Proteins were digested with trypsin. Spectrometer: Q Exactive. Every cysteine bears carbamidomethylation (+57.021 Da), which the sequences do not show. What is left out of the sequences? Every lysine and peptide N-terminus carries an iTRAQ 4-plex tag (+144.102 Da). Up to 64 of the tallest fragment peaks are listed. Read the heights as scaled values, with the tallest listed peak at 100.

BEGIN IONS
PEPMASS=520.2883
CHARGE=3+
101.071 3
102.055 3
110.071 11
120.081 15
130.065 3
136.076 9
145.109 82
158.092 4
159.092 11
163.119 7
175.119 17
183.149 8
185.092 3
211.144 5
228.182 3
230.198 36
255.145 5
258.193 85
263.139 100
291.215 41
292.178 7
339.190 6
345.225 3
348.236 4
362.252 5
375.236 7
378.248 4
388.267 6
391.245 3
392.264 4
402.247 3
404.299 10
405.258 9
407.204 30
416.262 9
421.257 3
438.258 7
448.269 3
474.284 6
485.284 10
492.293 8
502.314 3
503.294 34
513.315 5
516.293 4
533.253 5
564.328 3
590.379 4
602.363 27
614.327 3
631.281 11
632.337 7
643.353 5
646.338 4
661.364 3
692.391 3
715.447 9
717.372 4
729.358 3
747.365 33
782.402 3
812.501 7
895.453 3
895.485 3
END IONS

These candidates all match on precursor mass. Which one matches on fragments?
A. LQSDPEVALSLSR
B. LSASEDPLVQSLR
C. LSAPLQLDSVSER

Candidate B: LSASEDPLVQSLR.

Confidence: confident
Peak assignments: 175.12 [y1]; 375.24 [y3]; 602.36 [y5]; 715.45 [y6]; 812.50 [y7]; 258.19 [b1]; 345.23 [b2]; 416.26 [b3]; 503.29 [b4]; 632.34 [b5]; 747.37 [b6]; 158.09 [y1-NH3]; 485.28 [b4-H2O]; 614.33 [b5-H2O]; 729.36 [b6-H2O]; 230.20 [a1]; 388.27 [a3]; 101.07 [Q immonium]; 102.06 [E immonium]; 145.11 [tag ion]